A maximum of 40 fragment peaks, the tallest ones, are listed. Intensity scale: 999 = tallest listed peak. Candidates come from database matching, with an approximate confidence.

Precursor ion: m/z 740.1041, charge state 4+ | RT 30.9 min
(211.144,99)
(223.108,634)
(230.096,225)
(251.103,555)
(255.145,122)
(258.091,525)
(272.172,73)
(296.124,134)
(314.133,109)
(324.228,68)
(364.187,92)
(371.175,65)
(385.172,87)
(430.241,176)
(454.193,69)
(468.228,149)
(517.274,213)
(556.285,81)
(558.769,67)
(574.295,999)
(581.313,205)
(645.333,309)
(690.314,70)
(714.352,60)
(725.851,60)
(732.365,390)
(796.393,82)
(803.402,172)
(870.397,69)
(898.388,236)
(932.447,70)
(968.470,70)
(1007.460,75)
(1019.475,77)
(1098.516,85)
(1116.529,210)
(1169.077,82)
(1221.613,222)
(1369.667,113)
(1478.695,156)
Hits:
1. SYLPC[Carbamidomethyl]PLLPSYHC[Carbamidomethyl]PGVPSEASAGSGTPR: 99%
PTMs: carbamidomethylation on C5 and carbamidomethylation on C13
Molecular formula: C129H197N35O41S2
Explained intensity: 86%
Bonds covered: 15 of 27
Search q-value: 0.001
Protein match: Prolyl hydroxylase EGLN2 (EGLN2, Q96KS0)
Protein positions: 38-65
Protein's organism: Homo sapiens
Observed mass: 2956.387 Da
Cleavage: one end was not made by the enzyme
Order not shown by the fragments: S1-Y2, P4-C5, P6-L8, P9-C13, P14-V16, G25-T26, P27-R28
Explained peaks: {"y2": 272.172, "y4": 430.241, "y5": 517.274, "y6": 574.295, "y7": 645.333, "y8": 732.365, "y9": 803.402, "y10": 932.447, "y11": 1019.475, "y12": 1116.529, "y12++": 558.769, "y15": 1369.667, "y20++": 1007.460, "y23++": 1169.077, "b2": 251.103, "b3": 364.187, "y2-NH3": 255.145, "y6-H2O": 556.285, "y8-H2O": 714.352, "y12-H2O": 1098.516, "a2": 223.108, "internal LP": 211.144, "internal PC[Carbamidomethyl]-CO": 230.096, "internal PC[Carbamidomethyl]": 258.091, "internal PSE-H2O": 296.124, "internal PSE": 314.133, "internal PLL": 324.228, "internal LPC[Carbamidomethyl]": 371.175, "internal PSEA": 385.172, "internal LPC[Carbamidomethyl]P": 468.228, "internal PC[Carbamidomethyl]PLL": 581.313}

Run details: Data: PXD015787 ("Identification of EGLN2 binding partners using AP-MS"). Species: Homo sapiens. Conditions of this sample: material: cell lysate GST pull-down; extract: GST affinity purification, tryptic peptides. Proteins were subjected to digestion with trypsin. Instrument: Q Exactive (fragmentation by HCD).